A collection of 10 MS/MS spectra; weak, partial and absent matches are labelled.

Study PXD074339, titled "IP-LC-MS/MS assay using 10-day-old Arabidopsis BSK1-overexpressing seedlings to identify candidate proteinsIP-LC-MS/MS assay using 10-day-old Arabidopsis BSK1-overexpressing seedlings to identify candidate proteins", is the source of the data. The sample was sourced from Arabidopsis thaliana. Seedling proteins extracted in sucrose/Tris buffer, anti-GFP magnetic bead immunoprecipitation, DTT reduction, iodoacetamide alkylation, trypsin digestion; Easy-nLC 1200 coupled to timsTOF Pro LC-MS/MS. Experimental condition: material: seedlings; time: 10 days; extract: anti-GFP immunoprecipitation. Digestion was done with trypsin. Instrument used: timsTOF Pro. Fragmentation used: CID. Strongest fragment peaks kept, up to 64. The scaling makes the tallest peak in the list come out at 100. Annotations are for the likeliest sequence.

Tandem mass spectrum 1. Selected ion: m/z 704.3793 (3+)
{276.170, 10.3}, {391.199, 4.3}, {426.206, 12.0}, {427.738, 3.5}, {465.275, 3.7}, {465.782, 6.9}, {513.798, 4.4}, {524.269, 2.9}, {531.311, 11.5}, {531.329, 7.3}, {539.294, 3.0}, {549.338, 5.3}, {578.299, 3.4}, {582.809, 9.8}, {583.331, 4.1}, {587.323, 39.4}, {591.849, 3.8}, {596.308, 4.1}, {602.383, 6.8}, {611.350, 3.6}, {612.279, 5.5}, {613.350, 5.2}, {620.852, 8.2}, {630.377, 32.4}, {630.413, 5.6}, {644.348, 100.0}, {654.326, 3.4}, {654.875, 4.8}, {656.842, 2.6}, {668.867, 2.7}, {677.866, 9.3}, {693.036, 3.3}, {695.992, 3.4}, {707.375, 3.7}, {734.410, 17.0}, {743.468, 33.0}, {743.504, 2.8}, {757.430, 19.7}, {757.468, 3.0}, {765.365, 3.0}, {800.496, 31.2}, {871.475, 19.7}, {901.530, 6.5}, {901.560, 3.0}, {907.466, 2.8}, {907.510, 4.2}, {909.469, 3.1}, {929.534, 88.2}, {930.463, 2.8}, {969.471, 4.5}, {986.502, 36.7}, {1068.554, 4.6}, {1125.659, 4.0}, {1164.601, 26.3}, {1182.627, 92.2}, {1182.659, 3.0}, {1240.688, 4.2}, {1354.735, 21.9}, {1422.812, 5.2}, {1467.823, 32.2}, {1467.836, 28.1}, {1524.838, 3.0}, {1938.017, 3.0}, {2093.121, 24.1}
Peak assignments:
276.170 y2
391.199 y3
426.206 internal PVDN
465.275 b8++
513.798 b9++
531.311 b4
582.809 y11-H2O++
587.323 y5
596.308 internal PVDNLG
602.383 a5
613.350 b5-NH3
620.852 b11++
630.377 b5
644.348 y6
668.867 b12-H2O++
677.866 b12++
734.410 b13++
743.468 b6
757.430 y7
800.496 b7
871.475 y8
929.534 b8
969.471 y9-NH3
986.502 y9
1068.554 y10-NH3
1125.659 b10
1182.627 y11
1240.688 b11
1354.735 b12
1467.823 b13
1524.838 b14
1938.017 y18-NH3
Sequence: RIFNVLGEPVDNLGPVDTR
Confidence: almost certain
Error: -0.5 ppm
Intensity explained: 78%
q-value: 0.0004
Species: Arabidopsis thaliana
Termini: one end was not made by the enzyme

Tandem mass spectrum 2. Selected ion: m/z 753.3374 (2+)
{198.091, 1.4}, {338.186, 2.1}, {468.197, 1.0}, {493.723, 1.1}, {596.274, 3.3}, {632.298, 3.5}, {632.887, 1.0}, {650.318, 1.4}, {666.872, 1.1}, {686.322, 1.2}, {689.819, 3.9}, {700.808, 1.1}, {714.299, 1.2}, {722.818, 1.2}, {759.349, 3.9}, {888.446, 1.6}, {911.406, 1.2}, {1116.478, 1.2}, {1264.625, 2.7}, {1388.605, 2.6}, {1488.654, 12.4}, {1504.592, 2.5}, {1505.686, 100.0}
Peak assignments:
338.186 y2
596.274 y4
632.298 y9++
1116.478 y8
Sequence: [Carbamidomethyl]-ANFNDKYEEYR
Confidence: less likely

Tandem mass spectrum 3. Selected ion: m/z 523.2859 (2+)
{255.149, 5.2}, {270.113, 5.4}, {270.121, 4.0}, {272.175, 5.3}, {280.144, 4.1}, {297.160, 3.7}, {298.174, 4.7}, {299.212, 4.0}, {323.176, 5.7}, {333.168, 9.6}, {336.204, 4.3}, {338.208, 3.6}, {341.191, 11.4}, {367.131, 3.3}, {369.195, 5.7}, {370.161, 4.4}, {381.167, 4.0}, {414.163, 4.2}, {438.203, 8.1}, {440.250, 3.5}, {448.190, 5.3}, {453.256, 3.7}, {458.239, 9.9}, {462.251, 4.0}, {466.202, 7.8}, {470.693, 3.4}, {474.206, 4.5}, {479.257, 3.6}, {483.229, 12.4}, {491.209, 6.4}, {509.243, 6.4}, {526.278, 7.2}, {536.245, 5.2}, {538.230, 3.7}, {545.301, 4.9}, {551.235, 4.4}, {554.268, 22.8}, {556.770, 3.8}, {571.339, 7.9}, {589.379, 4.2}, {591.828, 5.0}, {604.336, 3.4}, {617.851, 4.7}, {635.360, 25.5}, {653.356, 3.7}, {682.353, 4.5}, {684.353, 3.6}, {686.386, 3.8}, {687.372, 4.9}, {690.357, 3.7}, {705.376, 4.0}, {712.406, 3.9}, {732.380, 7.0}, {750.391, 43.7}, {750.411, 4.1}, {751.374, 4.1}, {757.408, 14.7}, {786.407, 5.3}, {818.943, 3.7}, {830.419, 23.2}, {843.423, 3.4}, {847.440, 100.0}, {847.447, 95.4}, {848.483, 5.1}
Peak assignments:
479.257 y4
635.360 y6
732.380 y7-H2O
750.391 y7
830.419 y8-NH3
847.440 y8
Sequence: VVPDGVNAKF
Confidence: about even

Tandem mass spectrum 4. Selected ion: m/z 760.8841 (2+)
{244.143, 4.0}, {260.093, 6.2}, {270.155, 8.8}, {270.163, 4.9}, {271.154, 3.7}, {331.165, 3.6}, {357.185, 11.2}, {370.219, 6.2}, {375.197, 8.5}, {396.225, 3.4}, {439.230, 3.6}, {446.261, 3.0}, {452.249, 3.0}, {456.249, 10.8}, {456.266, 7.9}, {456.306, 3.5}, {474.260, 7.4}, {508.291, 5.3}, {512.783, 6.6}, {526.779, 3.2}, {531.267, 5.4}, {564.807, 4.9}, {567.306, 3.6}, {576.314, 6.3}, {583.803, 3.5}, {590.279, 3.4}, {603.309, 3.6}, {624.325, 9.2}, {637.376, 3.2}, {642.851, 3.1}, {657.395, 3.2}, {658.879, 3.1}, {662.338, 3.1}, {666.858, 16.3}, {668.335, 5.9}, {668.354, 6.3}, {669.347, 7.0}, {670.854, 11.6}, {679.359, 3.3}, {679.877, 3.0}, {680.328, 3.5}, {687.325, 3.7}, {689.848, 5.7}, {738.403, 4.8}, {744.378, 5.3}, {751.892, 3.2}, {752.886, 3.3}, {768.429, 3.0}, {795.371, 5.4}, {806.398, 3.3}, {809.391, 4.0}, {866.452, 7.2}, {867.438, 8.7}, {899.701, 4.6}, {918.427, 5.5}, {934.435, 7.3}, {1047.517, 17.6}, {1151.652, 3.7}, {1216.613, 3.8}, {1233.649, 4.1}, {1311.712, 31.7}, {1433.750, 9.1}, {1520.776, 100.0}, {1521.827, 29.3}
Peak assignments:
357.185 b4-H2O
375.197 b4
456.249 b5-H2O
474.260 b5
666.858 y12++
668.335 y6
751.892 parent-H2O++
934.435 y8
1047.517 y9
1216.613 y11-NH3
1433.750 y13
1520.776 parent
Sequence: STVSVIEHKDSGVY
Confidence: more likely than not

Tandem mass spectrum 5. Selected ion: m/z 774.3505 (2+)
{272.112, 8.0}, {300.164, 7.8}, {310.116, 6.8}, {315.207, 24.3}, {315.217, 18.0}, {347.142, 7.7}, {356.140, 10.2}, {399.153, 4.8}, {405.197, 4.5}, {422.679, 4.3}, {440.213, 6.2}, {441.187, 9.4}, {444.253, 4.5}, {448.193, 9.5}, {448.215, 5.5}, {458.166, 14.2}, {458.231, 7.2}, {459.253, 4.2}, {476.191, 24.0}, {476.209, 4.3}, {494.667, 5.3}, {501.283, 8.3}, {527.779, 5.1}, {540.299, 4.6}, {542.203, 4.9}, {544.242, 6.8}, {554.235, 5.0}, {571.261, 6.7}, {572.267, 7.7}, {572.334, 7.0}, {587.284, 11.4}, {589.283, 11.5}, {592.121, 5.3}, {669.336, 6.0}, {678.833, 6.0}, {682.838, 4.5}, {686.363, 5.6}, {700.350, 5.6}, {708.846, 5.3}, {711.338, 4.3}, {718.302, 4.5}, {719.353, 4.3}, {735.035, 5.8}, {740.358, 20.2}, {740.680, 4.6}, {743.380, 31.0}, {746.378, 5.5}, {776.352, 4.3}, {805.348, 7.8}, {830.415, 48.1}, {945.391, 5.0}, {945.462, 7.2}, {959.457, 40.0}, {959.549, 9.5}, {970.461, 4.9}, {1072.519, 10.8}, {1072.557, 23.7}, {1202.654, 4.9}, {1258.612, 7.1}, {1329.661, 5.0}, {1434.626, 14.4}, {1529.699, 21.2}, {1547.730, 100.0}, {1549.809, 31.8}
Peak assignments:
272.112 b3-H2O
315.207 y3
347.142 b4
444.253 y4
448.193 a5
476.191 b5
501.283 y5
527.779 y11-H2O++
571.261 b6-H2O
589.283 b6
669.336 y7-NH3
686.363 y7
708.846 y15++
743.380 y8
805.348 b8
830.415 y9
959.457 y10
1072.557 y11
1258.612 y13
1329.661 y14
1547.730 parent
Sequence: MSAGELESGNAGEPAK
Confidence: almost certain
Error: -4.4 ppm
Intensity explained: 53%
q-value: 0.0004
Termini: one end was not made by the enzyme

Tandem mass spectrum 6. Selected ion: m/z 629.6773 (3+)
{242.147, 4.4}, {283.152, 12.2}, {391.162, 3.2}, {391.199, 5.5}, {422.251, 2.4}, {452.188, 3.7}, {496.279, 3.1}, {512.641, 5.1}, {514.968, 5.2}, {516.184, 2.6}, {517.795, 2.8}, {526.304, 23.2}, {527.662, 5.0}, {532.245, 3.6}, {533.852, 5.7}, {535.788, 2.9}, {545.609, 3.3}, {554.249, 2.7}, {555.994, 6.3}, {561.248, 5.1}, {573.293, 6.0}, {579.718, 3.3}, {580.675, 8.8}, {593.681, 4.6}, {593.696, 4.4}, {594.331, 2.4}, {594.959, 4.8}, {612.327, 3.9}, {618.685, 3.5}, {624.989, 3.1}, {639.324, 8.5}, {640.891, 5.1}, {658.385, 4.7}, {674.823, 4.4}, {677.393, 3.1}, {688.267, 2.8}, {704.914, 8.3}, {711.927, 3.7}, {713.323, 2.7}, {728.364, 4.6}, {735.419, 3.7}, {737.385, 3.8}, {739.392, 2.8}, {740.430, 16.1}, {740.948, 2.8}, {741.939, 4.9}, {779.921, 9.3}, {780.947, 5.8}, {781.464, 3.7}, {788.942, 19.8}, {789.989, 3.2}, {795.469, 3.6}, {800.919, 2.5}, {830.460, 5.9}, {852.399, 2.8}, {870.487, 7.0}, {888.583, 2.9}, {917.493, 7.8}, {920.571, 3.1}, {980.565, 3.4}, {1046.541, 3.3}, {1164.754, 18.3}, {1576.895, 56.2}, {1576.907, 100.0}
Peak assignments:
283.152 a2
526.304 y13+++
704.914 y11++
735.419 y6-NH3
740.430 y12++
788.942 y13++
870.487 y14++
1164.754 y9
1576.895 y13
Sequence: FYPAEDVKK[Carbamidomethyl]PLPNRR
Confidence: less likely
Competing matches: FYPAEDVK[Carbamidomethyl]KPLPNRR [less likely]

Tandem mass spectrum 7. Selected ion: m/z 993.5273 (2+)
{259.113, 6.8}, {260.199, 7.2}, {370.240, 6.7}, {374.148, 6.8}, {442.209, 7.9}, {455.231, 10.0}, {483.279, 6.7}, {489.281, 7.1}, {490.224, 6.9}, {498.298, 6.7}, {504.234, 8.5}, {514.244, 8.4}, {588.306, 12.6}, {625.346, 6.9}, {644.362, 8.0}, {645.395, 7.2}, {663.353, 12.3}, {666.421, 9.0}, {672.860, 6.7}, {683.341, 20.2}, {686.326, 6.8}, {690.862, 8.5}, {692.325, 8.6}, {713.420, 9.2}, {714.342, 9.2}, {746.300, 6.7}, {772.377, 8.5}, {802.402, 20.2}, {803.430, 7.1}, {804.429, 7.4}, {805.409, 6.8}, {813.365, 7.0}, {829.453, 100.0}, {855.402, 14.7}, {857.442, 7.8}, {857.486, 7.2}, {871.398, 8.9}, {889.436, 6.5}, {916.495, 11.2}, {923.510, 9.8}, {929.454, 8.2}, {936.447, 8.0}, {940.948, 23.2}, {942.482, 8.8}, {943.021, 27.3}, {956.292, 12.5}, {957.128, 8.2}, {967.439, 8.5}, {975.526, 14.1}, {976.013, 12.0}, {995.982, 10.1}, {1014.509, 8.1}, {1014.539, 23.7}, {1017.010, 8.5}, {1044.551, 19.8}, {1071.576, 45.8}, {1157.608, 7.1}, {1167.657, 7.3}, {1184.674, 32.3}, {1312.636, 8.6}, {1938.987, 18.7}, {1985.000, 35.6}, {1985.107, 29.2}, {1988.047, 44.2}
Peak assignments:
260.199 y2
588.306 b6
683.341 internal PTQDQL
802.402 b8
829.453 y7
1071.576 y9
1157.608 b11
1184.674 y10
Sequence: [Carbamidomethyl]-AALSTSDVIELPTQDQLK
Confidence: less likely

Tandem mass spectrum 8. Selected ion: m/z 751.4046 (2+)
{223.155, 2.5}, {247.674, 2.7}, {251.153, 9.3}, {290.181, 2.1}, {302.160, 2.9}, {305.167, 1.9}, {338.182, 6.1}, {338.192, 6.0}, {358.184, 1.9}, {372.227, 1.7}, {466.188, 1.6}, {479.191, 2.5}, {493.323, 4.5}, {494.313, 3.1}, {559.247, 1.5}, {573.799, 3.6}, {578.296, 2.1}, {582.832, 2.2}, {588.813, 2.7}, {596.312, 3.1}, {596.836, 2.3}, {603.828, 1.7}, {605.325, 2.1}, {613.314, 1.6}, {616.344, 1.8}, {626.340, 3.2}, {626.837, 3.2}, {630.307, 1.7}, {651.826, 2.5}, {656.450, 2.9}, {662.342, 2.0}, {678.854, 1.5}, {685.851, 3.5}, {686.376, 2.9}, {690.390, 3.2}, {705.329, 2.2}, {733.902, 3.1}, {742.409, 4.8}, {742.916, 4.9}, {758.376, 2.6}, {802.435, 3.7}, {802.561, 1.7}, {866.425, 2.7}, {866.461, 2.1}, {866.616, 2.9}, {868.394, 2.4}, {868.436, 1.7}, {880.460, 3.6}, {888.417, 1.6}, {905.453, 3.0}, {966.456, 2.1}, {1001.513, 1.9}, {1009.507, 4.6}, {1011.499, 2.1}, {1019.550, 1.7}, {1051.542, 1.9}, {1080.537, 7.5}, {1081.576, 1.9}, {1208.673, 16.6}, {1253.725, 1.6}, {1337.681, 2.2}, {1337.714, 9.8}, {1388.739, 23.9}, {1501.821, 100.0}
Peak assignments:
223.155 a2
251.153 b2
338.182 b3
493.323 y4
582.832 y9++
596.312 b10-NH3++
605.325 y5-NH3
626.340 y10++
626.837 y10++ M+1
685.851 y11-H2O++
742.409 parent-H2O++
742.916 parent-H2O++ M+1
866.425 y7
880.460 b7
1009.507 b8
1051.542 y8
1080.537 b9
1337.681 b11-H2O
1388.739 y11
1501.821 parent
Sequence: LHSIK[Carbamidomethyl]DEEAKFK
Confidence: about even
Competing matches: LHSIKDE[Carbamidomethyl]EAKFK [less likely]; LHSIKD[Carbamidomethyl]EEAKFK [less likely]

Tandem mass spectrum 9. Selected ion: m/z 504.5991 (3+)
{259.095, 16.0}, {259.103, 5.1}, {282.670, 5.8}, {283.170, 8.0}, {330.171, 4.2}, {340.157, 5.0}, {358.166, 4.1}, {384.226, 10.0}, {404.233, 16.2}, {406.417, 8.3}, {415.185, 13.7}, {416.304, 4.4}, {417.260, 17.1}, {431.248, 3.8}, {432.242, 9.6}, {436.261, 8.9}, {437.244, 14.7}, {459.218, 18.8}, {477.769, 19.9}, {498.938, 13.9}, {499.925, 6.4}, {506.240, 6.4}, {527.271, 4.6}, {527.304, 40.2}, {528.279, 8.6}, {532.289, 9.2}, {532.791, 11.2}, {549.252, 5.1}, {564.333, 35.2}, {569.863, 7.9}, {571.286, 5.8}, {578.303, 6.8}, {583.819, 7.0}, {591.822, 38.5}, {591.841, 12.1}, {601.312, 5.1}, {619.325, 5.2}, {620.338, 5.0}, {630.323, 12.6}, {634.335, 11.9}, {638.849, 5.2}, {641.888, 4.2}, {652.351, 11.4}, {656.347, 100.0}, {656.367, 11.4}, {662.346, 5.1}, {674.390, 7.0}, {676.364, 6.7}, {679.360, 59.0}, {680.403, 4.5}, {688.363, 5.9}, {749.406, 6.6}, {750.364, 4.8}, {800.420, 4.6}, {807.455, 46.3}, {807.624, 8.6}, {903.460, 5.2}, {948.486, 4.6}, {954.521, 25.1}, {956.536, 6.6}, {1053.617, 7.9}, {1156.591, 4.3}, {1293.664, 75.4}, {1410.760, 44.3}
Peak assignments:
259.095 internal EE
282.670 y4++
330.171 b3
340.157 internal VEE-H2O
358.166 internal VEE
404.233 y6++
417.260 y3
459.218 b4
477.769 y7++
498.938 parent-NH3+++
527.304 y8++
564.333 y4
591.822 y9++
656.347 y10++
679.360 y5
807.455 y6
948.486 b8
954.521 y7
1293.664 y10-H2O
1410.760 y11
Sequence: TVEEVFKDFK[Carbamidomethyl]GR
Confidence: more likely than not

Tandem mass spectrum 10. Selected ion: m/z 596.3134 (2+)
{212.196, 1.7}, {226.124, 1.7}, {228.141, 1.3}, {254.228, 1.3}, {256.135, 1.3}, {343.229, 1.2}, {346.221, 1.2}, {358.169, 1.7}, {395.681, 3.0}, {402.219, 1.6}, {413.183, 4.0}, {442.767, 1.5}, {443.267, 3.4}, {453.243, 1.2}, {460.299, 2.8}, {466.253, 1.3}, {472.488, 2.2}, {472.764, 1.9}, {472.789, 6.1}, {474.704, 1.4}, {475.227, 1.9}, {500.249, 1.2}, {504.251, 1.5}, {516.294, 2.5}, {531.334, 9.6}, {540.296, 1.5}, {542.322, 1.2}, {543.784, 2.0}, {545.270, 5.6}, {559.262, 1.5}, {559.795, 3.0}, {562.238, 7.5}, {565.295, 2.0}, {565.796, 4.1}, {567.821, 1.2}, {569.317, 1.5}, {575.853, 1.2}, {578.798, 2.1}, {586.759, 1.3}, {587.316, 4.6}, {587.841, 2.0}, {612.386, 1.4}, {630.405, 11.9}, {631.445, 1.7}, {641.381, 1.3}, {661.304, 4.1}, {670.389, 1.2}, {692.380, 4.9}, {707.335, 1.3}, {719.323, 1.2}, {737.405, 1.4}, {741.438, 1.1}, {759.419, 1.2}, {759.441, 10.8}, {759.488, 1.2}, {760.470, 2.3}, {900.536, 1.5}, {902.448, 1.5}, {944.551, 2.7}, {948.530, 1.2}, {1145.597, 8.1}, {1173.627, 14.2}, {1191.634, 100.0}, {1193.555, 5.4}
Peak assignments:
358.169 b6-NH3++
443.267 y4-NH3
460.299 y4
472.789 y8++
500.249 b9-H2O++
516.294 y9++
531.334 y5
562.238 b4
587.316 parent-H2O++
612.386 y6-H2O
630.405 y6
661.304 b5
741.438 y7-H2O
759.441 y7
944.551 y8
1191.634 parent
Sequence: C[Carbamidomethyl]SK[Carbamidomethyl]EVATAIR
Confidence: more likely than not